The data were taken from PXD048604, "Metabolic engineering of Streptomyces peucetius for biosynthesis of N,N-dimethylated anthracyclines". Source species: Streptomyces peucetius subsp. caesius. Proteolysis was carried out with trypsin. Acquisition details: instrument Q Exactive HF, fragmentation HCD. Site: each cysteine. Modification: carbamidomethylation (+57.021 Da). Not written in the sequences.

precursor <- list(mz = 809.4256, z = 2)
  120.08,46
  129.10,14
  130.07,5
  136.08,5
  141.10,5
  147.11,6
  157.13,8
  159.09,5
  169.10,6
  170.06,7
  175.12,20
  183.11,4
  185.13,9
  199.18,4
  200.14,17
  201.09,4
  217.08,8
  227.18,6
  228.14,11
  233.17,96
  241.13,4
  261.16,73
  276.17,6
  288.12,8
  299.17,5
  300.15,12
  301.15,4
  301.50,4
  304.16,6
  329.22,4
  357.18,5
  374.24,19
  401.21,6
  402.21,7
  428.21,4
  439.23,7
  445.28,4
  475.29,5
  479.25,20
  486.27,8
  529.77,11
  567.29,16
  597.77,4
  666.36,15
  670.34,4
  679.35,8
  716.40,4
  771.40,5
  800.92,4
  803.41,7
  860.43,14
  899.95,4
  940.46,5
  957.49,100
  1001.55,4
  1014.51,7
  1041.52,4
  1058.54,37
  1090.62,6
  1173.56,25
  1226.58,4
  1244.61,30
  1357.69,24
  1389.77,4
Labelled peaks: y1 (175.12), y2 (276.17), y3 (439.23), y4 (567.29), y5 (666.36), y6 (803.41), y7 (860.43), y8 (957.49), y8++ (479.25), y9 (1058.54), y9++ (529.77), y10 (1173.56), y11 (1244.61), y12 (1357.69), y12++ (679.35), b2 (261.16), b3 (374.24), b4 (445.28), y8-NH3 (940.46), y9-NH3 (1041.52), y11-H2O (1226.58), y12-H2O++ (670.34), a2 (233.17), internal LA-CO (157.13), internal LA (185.13), internal IL-CO (199.18), internal VQ-CO (200.14), internal DT (217.08), internal IL (227.18), internal VQ (228.14), internal ADT (288.12), internal LAD (300.15), internal LADT (401.21), immonium F (120.08), immonium Y (136.08)
Candidate: FILADTPGHVQYTR
Estimated confidence: very high
Monoisotopic mass: 1616.8311 Da
Explained intensity: 82%
Residues whose order the peaks leave open: F1-I2